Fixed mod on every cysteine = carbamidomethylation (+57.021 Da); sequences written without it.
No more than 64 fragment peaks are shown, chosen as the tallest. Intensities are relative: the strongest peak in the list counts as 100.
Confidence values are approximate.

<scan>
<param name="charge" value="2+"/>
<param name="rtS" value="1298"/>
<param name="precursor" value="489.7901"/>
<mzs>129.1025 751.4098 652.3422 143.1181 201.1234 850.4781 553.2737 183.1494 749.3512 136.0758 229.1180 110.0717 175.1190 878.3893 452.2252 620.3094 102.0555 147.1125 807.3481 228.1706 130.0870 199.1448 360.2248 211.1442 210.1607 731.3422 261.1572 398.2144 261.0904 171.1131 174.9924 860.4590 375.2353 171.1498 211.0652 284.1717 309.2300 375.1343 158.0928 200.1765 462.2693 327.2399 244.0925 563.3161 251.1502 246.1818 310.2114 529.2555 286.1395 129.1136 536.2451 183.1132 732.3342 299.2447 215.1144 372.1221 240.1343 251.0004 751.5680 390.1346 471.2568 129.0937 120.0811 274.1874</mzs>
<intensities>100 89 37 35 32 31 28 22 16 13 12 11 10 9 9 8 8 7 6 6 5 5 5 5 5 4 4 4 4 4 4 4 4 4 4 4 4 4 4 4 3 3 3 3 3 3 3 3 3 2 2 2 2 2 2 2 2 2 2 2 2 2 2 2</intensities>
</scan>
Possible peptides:
* KVVVTGYGR, firm
Molecular formula: C44H75N13O12
Calculated monoisotopic mass: 977.5658 Da
Source protein: 2-hydroxyisocaproyl-CoA dehydratase activator (hadI, Q5U925)
Position in protein: 59-67
Organism: Clostridioides difficile
Precursor neutral mass: 977.566 Da
Annotated peaks: 175.1190 (y1 +R) | 452.2252 (y4 +GYG) | 553.2737 (y5 +T) | 652.3422 (y6 +V) | 751.4098 (y7 +V) | 850.4781 (y8 +V) | 228.1706 (b2 +KV) | 327.2399 (b3 +V) | 158.0928 (y1-NH3) | 215.1144 (y2-NH3) | 536.2451 (y5-NH3) | 210.1607 (b2-H2O) | 211.1442 (b2-NH3) | 309.2300 (b3-H2O) | 310.2114 (b3-NH3) | 200.1765 (a2) | 299.2447 (a3) | 171.1498 (internal-VV-CO) | 183.1132 (internal-VT-H2O) | 199.1448 (internal-VV) | 201.1234 (internal-VT) | 129.1136 (immonium R) | 136.0758 (immonium Y)

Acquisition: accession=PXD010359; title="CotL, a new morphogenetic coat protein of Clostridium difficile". Organism(s): Clostridioides difficile 630. Sample conditions: strain: 630; material: spores; extract: total spore proteins, urea 8 M. Digested with trypsin. Tandem mass spectra were obtained on Q Exactive HF by means of HCD fragmentation.